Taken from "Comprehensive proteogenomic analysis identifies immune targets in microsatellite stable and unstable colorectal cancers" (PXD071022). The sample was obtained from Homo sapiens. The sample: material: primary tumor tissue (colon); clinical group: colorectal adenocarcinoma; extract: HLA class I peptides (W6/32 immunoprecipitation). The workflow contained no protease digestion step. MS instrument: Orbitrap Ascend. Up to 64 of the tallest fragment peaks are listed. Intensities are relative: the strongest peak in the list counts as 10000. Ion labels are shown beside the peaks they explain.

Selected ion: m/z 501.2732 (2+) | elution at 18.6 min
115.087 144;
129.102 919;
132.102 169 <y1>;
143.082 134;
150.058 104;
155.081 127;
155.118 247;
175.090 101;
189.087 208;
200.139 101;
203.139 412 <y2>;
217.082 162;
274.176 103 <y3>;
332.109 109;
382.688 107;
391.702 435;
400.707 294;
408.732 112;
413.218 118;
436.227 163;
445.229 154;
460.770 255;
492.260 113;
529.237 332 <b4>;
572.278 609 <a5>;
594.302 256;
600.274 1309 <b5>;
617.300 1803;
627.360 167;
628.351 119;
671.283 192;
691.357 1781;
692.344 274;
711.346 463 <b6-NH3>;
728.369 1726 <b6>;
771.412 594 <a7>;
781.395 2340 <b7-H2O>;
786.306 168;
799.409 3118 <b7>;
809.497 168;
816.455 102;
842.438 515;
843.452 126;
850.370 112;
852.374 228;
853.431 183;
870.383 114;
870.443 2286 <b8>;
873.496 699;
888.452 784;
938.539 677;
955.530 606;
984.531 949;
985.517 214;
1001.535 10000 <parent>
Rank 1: REENAKAAL (99%)
Molecular formula: C41H72N14O15 | Calculated mass: 1000.5302 Da | Matched intensity: 62% | Cleavages seen: 5 of 8 | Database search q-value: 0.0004 | Protein: Paraneoplastic antigen Ma1 (PNMA1, Q8ND90) | Protein's organism: Homo sapiens | Precursor neutral mass: 1000.532 Da | Order not shown by the fragments: R1-N4